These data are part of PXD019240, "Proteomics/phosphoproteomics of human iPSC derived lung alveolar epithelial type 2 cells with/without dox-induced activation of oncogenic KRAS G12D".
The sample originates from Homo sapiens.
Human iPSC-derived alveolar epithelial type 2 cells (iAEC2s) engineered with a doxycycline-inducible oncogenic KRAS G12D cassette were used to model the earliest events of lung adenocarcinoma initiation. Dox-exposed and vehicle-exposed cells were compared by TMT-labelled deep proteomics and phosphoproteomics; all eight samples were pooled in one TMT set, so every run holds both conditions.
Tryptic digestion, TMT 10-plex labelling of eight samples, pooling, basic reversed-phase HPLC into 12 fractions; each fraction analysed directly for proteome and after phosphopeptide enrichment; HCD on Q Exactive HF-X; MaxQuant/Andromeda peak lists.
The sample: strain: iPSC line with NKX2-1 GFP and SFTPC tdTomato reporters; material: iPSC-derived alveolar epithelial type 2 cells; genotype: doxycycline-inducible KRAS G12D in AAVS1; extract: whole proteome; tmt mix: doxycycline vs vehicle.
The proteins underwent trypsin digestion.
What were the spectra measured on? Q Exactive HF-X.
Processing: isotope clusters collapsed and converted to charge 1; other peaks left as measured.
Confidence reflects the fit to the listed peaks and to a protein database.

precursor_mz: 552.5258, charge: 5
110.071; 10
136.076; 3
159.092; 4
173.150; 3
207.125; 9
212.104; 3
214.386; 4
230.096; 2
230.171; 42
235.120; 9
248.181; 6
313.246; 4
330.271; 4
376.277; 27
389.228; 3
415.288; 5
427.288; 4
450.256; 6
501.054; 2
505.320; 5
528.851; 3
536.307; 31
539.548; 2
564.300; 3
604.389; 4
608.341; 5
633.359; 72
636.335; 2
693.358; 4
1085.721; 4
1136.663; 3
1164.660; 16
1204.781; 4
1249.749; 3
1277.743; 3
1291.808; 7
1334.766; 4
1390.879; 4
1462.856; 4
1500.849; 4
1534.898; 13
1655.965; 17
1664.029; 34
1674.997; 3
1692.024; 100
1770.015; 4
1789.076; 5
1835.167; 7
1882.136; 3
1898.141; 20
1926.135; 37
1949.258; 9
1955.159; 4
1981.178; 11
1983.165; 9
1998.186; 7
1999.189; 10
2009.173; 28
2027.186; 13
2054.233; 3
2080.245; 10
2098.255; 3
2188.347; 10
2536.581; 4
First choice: [+229.1629]-GYWGNK[+229.1629]IGK[+229.1629]PHTVPC[+57.0215]K[+229.1629] (confident)
Molecular formula: C116[13C]16H208N28[15N]4O29S | Error: +0.1 ppm | Intensity explained: 73% | Protein: Small ribosomal subunit protein uS5 (RPS2, P15880) | Observed mass: 2757.593 Da
Peak identities: [(110.071, "imm(H)"), (136.076, "imm(Y)"), (159.092, "imm(W)"), (207.125, "int(PH-CO)"), (230.171, "tag ion"), (235.120, "int(PH)"), (376.277, "y1"), (415.288, "int(GK[+229.1629])"), (450.256, "b2"), (536.307, "y2"), (608.341, "a3"), (633.359, "y3"), (636.335, "b3"), (693.358, "b4"), (1136.663, "a6"), (1164.660, "b6"), (1249.749, "a7"), (1277.743, "b7"), (1334.766, "b8"), (1664.029, "a9"), (1674.997, "b9-NH3"), (1692.024, "b9"), (1789.076, "b10"), (1898.141, "a11"), (1926.135, "b11"), (1999.189, "a12"), (2009.173, "b12-H2O"), (2027.186, "b12")]